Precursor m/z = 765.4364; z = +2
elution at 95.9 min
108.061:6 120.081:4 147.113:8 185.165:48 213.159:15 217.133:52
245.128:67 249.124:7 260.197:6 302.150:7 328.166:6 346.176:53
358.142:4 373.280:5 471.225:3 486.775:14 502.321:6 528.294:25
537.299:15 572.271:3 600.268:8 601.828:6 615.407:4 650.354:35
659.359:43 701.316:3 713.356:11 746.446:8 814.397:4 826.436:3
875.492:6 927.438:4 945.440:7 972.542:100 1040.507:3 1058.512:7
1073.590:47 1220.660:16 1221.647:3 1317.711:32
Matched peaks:
147.11,y1
260.20,y2
373.28,y3
502.32,y4
615.41,y5
746.45,y6
875.49,y7
972.54,y8
486.78,y8^2
1073.59,y9
537.30,y9^2
1220.66,y10
1317.71,y11
659.36,y11^2
213.16,b2
528.29,y9-18^2
601.83,y10-18^2
650.35,y11-18^2
185.17,a2
217.13,PF-28 internal
245.13,PF internal
249.12,FT internal
328.17,PFT-18 internal
346.18,PFT internal
358.14,PEM internal
471.23,PEMI internal
572.27,PFTPE internal
600.27,PEMIE internal
713.36,PEMIEI internal
120.08,imm(F)
Assignment: VIPFTPEMIEILK
Reliability: 0.99
Mods: none; Theoretical neutral mass: 1528.8575 Da; Explained intensity: 93%; Bonds covered: 11 of 12; Taxon: Marchantia polymorpha; Order taken from the database: V1-I2

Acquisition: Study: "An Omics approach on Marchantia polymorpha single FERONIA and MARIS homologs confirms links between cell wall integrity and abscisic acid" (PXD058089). The sample material stems from Marchantia polymorpha. Recorded for this sample: run type: fraction series; material: thallus with rhizoids; pooled conditions: Tak-1, Tak-2, Mpfer-1, Mpmri-1; extract: strong cation exchange fractionation; fraction: SCX fraction 8. The digesting enzyme was trypsin. Instrument: Q Exactive Plus, HCD.